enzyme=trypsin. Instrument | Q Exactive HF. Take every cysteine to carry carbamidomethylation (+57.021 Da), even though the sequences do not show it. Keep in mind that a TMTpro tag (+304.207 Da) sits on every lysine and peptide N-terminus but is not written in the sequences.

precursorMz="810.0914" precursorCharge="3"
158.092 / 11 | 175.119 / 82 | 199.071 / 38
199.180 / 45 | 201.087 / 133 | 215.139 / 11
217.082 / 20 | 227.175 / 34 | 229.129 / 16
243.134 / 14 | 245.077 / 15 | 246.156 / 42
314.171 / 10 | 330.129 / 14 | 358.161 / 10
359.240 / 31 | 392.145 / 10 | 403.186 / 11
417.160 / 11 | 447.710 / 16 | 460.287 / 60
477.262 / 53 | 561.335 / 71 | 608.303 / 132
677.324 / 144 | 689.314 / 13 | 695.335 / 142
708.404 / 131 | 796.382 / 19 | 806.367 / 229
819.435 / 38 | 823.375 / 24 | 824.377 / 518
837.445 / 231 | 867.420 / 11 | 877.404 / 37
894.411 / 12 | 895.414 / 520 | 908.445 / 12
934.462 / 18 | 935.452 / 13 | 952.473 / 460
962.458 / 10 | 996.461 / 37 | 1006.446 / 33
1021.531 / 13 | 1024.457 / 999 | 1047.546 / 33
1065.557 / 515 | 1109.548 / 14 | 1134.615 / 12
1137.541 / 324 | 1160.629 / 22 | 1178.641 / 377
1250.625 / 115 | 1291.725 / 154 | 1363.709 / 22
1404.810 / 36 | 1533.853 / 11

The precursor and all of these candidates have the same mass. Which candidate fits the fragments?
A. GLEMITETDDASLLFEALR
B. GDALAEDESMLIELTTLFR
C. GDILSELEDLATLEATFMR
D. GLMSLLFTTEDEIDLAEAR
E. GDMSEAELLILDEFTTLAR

Best fit: E

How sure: 0.99
Peak annotations:
ion	m/z
y1	175.12
y2	246.16
y3	359.24
y4	460.29
y5	561.34
y6	708.40
y7	837.45
y8	952.47
y9	1065.56
y10	1178.64
y11	1291.73
y12	1404.81
y13	1533.85
b2	477.26
b3	608.30
b4	695.34
b5	824.38
b6	895.41
b7	1024.46
b8	1137.54
b9	1250.63
b10	1363.71
y1-NH3	158.09
y2-NH3	229.13
y7-H2O	819.44
y8-H2O	934.46
y8-NH3	935.45
y9-H2O	1047.55
y10-H2O	1160.63
b4-H2O	677.32
b5-H2O	806.37
b6-H2O	877.40
b7-H2O	1006.45
a5	796.38
a6	867.42
a7	996.46
a8	1109.55
int(SE-H2O)	199.07
int(LL-CO)	199.18
int(EA)	201.09
int(TL)	215.14
int(SE)	217.08
int(LL)	227.18
int(EL)	243.13
int(DE)	245.08
int(AEL)	314.17
int(EAE)	330.13
int(LDE)	358.16
int(DEF)	392.15
int(SEAE)	417.16